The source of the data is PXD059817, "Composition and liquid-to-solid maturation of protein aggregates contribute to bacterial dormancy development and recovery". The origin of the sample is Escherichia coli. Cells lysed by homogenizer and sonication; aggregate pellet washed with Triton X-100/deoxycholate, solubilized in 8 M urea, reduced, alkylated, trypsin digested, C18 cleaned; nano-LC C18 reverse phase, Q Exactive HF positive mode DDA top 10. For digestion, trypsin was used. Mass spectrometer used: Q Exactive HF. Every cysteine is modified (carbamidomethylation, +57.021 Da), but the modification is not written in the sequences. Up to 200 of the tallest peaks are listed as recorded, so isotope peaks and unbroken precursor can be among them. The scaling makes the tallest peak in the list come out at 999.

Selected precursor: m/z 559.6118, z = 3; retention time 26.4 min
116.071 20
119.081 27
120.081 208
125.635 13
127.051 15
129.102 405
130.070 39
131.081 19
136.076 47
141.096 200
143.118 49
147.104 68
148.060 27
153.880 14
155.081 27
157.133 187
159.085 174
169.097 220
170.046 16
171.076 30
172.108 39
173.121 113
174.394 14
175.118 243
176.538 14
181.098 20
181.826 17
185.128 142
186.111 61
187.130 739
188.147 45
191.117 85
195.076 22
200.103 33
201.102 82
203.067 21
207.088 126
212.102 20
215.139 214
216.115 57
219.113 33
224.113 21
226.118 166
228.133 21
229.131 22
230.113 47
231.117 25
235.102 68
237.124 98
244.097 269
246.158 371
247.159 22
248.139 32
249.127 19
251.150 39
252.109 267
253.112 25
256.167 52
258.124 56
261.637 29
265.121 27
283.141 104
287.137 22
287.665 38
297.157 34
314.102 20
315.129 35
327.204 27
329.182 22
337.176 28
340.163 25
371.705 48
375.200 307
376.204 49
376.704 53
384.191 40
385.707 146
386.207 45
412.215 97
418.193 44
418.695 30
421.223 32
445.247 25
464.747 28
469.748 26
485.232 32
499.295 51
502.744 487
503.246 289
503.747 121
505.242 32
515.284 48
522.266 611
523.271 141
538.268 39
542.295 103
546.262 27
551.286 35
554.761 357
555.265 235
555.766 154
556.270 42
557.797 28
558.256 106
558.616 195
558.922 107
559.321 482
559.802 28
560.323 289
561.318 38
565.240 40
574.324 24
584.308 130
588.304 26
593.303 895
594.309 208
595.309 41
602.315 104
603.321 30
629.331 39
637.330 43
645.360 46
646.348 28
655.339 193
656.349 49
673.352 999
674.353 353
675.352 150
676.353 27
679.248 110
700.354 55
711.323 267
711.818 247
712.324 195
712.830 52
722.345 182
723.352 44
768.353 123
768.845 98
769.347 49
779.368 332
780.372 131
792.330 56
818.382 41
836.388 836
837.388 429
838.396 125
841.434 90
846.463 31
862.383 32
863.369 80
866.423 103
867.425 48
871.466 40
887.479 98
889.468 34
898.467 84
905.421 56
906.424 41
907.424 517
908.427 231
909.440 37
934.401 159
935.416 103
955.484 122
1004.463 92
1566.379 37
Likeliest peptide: GTDKTVAPAGGEAFEAR [99%]
Elemental formula: C71H113N21O26
Precursor mass error: -1.8 ppm
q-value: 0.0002
Order taken from the database: G1-V6
Fragment annotation:
m/z 120.081: F immonium
m/z 131.081: a2
m/z 169.097: int. AP
m/z 175.118: y1
m/z 191.117: int. AF-CO
m/z 219.113: int. AF
m/z 226.118: int. PAG
m/z 229.131: y2-NH3
m/z 246.158: y2
m/z 247.159: y2+i
m/z 261.637: y4²⁺
m/z 283.141: int. PAGG
m/z 297.157: y5²⁺
m/z 315.129: int. AGGE
m/z 337.176: b7²⁺
m/z 375.200: y3
m/z 376.204: y3+i
m/z 376.704: b8-H2O²⁺
m/z 384.191: b4-H2O
m/z 385.707: b8²⁺
m/z 386.207: b8²⁺+i
m/z 412.215: b9-H2O²⁺
m/z 421.223: b9²⁺
m/z 485.232: b5-H2O
m/z 502.744: y10²⁺
m/z 503.246: y10²⁺+i
m/z 503.747: y10²⁺+2i
m/z 505.242: y4-NH3
m/z 522.266: y4
m/z 523.271: y4+i
m/z 538.268: y11²⁺
m/z 584.308: b6-H2O
m/z 593.303: y5
m/z 594.309: y5+i
m/z 595.309: y5+2i
m/z 602.315: b6
m/z 603.321: b6+i
m/z 645.360: a7
m/z 655.339: b7-H2O
m/z 673.352: b7
m/z 674.353: b7+i
m/z 675.352: b7+2i
m/z 676.353: b7+3i
m/z 722.345: y6
m/z 723.352: y6+i
m/z 779.368: y7
m/z 780.372: y7+i
m/z 818.382: y8-H2O
m/z 836.388: y8
m/z 837.388: y8+i
m/z 838.396: y8+2i
m/z 841.434: b9
m/z 898.467: b10
m/z 907.424: y9
m/z 908.427: y9+i
m/z 955.484: b11